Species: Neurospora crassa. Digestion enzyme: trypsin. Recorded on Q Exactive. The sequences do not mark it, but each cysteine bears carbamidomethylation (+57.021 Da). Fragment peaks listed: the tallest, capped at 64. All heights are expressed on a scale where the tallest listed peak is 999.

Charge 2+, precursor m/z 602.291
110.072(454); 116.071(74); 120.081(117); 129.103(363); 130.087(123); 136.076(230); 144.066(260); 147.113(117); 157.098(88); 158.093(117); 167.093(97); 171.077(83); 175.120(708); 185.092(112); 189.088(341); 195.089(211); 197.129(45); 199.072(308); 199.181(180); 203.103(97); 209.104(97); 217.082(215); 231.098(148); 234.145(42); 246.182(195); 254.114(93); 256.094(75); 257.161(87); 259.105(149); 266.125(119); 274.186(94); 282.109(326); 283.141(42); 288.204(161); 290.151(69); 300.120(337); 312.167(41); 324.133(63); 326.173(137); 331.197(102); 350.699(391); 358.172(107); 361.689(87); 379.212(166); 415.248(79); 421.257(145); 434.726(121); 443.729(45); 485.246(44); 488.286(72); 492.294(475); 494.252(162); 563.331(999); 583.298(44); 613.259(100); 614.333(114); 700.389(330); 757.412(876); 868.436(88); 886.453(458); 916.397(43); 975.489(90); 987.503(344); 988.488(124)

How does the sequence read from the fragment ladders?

The precursor is at m/z 602.291, its charge is 2+, and its neutral mass is 1202.567 Da.

Reading from the C-terminal end, the y series starts at water plus a proton (19.018):
y1 175.120: +156.102 = R
y2 274.186: +99.066 = V
y3 421.257: +147.071 = F
y4 492.294: +71.037 = A
y5 563.331: +71.037 = A
y6 700.389: +137.058 = H
y7 757.412: +57.023 = G
y8 886.453: +129.041 = E
y9 987.503: +101.050 = T
Between the last y ion and the whole peptide (MH+): 216.07 = a gap that fits D + T, or E + S (order open)

These steps get as far as <gap 216.07>TEGHAAFVR, leaving the gaps open.

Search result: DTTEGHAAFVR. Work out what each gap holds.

- DT: calculated 216.075, observed 216.07
Calculated mass 1202.568 Da; observed 1202.567 Da.

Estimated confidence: 0.99
Matched peaks: 110.072 (immonium H), 120.081 (immonium F), 158.093 (y1-NH3), 167.093 (internal-GH-CO), 175.120 (y1), 185.092 (internal-TT-H2O), 189.088 (a2), 195.089 (internal-GH), 199.072 (b2-H2O), 203.103 (internal-TT), 209.104 (internal-HA), 217.082 (b2), 231.098 (internal-TE), 257.161 (y2-NH3), 266.125 (internal-GHA), 274.186 (y2), 290.151 (internal-AAF), 300.120 (b3-H2O), 324.133 (internal-EGH), 350.699 (y6^2), 379.212 (y7^2), 421.257 (y3), 434.726 (y8-H2O^2), 443.729 (y8^2), 485.246 (y9-H2O^2), 492.294 (y4), 494.252 (y9^2), 563.331 (y5), 700.389 (y6), 757.412 (y7), 868.436 (y8-H2O), 886.453 (y8), 987.503 (y9)